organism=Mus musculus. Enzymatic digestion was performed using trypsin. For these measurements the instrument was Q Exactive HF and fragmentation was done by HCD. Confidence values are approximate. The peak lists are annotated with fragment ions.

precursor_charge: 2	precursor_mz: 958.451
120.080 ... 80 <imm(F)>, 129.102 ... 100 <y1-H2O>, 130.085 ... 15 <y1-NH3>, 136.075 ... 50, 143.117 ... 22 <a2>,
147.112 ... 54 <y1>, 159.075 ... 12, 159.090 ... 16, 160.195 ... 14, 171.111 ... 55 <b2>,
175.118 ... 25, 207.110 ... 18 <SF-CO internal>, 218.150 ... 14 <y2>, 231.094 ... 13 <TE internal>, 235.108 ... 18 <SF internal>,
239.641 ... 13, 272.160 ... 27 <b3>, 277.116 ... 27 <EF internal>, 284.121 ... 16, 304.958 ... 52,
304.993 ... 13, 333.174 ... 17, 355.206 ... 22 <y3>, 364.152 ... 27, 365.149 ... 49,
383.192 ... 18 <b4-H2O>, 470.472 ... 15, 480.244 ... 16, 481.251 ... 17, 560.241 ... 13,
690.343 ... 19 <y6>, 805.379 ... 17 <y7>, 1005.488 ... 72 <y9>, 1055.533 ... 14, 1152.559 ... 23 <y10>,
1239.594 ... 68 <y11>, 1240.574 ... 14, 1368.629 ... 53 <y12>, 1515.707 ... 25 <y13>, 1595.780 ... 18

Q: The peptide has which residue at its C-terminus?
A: K, that is, lysine.

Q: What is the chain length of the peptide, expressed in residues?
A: 17 residues in total.

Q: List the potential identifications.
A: VATEFESFSLDSTFHAK (prob. 99%)

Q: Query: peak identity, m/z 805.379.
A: m/z 805.379 = y7; the last 7 residues (DSTFHAK), charge 1+.

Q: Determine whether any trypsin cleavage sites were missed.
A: No, none.